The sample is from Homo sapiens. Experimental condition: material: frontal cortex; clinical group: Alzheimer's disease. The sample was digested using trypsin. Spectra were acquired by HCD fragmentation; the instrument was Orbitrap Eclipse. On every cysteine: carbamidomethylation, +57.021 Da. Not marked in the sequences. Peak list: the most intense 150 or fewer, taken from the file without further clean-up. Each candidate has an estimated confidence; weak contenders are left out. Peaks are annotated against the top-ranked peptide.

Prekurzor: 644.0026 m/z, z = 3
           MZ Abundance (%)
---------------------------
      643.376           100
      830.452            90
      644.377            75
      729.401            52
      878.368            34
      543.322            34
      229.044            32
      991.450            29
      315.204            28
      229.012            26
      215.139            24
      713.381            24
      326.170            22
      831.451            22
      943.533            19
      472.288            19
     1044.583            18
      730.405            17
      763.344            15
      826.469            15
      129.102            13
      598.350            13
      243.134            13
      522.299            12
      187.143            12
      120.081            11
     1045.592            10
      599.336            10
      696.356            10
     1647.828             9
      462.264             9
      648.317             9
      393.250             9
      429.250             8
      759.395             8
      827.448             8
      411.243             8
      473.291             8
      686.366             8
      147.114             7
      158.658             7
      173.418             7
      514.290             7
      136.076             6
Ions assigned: 147.114 y1 +K, 648.317 y5, 763.344 y6 +D, 878.368 y7 +D, 991.450 y8 +L, 599.336 b5, 713.381 b6 +N, 826.469 b7 +I, 129.102 y1-H2O, 696.356 b6-NH3
Putative peptide: DLKLENILLDDNCNIK 0.99
Chemical formula: C82H140N22O29S | Precursor error: -0.9 ppm | Backbone bonds with an ion: 8 of 15 | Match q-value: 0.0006 | Source protein: NUAK family SNF1-like kinase 1 (NUAK1, O60285) | Protein positions: 178-193 | Species: Homo sapiens | Observed mass: 1928.986 Da | Order not fixed by the main ion series: D1-E5, N12-I15